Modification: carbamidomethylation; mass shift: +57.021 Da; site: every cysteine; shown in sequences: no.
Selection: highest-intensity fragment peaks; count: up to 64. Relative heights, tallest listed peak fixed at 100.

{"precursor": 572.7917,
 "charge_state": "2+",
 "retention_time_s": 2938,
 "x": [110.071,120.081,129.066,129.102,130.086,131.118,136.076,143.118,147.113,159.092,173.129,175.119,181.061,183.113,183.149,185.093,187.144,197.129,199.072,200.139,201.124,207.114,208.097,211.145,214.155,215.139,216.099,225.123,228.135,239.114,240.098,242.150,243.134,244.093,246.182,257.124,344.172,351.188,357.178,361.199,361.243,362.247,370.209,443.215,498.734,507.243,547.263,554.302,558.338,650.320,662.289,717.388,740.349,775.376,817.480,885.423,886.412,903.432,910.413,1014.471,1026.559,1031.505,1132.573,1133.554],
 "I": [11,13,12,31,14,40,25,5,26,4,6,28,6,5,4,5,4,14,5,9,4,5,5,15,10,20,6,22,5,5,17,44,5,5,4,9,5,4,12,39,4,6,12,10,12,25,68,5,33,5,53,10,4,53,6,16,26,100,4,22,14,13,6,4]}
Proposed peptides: {"IQQIDGEWR": "99%"}
Mods: none
Calculated monoisotopic mass: 1143.5673 Da
Bond coverage: 6 of 8
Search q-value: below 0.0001
Observed mass: 1143.569 Da
Annotated peaks: immonium W = 159.092, y1 = 175.119, a2 = 214.155, b2-NH3 = 225.123, b2 = 242.150, QQ internal = 257.124, y2-NH3 = 344.172, QID internal = 357.178, y2 = 361.199, b3 = 370.209, y7-H2O++ = 443.215, y8-H2O++ = 507.243, y4 = 547.263, y5 = 662.289, y6 = 775.376, y7-H2O = 885.423, y7-NH3 = 886.412, y7 = 903.432, y8-NH3 = 1014.471

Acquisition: Sample source (organism): Solanum lycopersicum. Proteins were subjected to digestion with trypsin. Source instrument: Q Exactive.